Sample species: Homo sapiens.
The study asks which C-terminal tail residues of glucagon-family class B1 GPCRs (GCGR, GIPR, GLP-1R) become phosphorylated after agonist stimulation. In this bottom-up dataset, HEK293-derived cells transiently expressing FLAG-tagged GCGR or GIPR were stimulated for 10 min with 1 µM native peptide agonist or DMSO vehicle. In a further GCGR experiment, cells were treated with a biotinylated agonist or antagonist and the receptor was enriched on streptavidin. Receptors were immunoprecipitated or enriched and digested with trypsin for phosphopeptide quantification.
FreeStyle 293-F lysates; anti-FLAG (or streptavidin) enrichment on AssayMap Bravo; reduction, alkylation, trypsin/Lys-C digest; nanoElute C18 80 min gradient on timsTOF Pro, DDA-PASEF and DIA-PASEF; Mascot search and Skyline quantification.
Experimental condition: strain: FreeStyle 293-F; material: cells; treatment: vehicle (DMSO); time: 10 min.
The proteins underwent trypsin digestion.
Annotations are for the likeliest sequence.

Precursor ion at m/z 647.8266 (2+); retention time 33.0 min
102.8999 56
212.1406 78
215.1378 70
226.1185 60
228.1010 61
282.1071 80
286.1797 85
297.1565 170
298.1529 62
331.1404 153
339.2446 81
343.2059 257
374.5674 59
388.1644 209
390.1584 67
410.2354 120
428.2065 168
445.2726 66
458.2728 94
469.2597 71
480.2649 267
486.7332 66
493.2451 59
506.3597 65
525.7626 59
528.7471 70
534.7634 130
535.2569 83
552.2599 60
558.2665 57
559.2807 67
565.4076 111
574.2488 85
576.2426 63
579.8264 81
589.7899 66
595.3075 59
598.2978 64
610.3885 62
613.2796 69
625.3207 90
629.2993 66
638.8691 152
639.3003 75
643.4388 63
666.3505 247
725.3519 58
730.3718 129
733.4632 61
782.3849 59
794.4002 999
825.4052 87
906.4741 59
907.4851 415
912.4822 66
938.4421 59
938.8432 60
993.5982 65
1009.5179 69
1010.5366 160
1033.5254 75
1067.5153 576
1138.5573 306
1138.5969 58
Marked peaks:
  343.2059 y3
  480.2649 y4
  666.3505 y5
  794.4002 y7
  907.4851 y8
  1067.5153 y9
  1138.5573 y10
  388.1644 b3
  558.2665 b5
  629.2993 b6
  639.3003 precursor-17^2
  331.1404 int. C[Carbamidomethyl]IG
Leading candidate: [Carbamidomethyl]-VAC[Carbamidomethyl]IGAWHPAR (confidence 75%)
Observed mass: 1293.639 Da